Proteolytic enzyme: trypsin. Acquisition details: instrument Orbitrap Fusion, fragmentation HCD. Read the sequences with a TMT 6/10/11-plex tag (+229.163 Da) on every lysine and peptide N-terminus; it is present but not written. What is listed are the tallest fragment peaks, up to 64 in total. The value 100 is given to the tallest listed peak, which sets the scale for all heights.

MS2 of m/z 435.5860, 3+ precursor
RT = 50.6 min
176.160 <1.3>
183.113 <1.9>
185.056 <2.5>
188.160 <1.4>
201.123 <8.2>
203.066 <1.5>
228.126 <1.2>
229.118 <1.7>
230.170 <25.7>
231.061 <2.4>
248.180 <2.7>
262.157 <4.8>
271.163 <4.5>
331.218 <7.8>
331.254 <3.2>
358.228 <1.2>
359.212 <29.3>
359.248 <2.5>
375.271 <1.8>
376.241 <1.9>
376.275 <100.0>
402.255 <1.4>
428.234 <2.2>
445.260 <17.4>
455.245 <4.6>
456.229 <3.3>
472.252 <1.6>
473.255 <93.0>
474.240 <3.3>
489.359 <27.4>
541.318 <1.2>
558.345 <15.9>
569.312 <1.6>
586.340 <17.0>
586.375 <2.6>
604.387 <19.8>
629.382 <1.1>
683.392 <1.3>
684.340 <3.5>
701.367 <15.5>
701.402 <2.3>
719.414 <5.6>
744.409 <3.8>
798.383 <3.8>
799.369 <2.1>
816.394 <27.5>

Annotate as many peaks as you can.
internal LD-CO (201.123), internal DD-CO (203.066), internal LD (229.118), whole tag (230.170), internal DD (231.061), a1 (331.218), b1 (359.212), y1-NH3 (359.248), y1 (376.275), a2 (445.260), b2-H2O (455.245), b2-NH3 (456.229), b2 (473.255), y2 (489.359), a3 (558.345), b3-NH3 (569.312), b3 (586.340), y3-H2O (586.375), y3 (604.387), b4-NH3 (684.340), b4 (701.367), y4-H2O (701.402), y4 (719.414), b5-H2O (798.383), b5-NH3 (799.369), b5 (816.394)

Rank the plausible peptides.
{"ENLDDLK": "firm, 99%"}

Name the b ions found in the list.
b1, b2, b3, b4 and b5.

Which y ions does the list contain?
y1, y2, y3 and y4.